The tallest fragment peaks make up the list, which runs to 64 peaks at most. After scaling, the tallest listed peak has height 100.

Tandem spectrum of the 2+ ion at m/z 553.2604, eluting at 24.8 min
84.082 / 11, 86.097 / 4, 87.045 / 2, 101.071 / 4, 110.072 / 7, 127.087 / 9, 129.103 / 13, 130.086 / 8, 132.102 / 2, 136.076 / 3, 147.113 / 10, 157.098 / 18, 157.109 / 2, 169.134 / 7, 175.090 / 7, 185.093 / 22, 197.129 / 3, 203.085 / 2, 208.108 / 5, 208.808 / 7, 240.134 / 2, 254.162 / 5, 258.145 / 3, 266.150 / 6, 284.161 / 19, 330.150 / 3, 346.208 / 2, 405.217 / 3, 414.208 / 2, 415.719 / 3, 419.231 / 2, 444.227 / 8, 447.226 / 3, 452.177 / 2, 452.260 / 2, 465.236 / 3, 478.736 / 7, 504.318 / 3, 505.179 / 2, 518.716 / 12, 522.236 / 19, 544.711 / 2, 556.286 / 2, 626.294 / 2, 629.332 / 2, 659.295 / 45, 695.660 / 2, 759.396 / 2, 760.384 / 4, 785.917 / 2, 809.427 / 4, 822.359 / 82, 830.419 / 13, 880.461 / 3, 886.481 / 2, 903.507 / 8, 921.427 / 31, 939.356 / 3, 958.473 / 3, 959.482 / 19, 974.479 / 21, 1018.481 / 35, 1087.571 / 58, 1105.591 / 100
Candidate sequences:
1. SPVYHSREM, probability 0.99
Modifications: none; Chemical formula: C47H72N14O15S; Calculated mass: 1104.5022 Da; Precursor error: +3.6 ppm; Share of listed intensity explained: 45%; Backbone bonds with an ion: 7 of 8; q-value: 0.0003; Protein: tRNA (32-2'-O)-methyltransferase regulator THADA (THADA, Q6YHU6); Order not fixed by the main ion series: S6-R7
Peak assignments:
  522.236 y(4)
  659.295 y(5)
  330.150 y(5)++
  822.359 y(6)
  921.427 y(7)
  1018.481 y(8)
  185.093 b(2)
  284.161 b(3)
  447.226 b(4)
  414.208 b(7)++
  478.736 b(8)++
  266.150 b(3)-H2O
  157.098 a(2)
  419.231 a(4)
  169.134 internal-PV-CO
  197.129 internal-PV
  110.072 imm. H
  136.076 imm. Y

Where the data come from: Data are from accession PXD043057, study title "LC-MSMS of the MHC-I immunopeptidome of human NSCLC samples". Sample organism: Homo sapiens. Sample conditions: material: lung tumor tissue; clinical group: non-small cell lung carcinoma; extract: MHC class I immunoprecipitation (W6/32), eluted peptides. No protease was used to prepare these peptides. Spectra were acquired on orbitrap.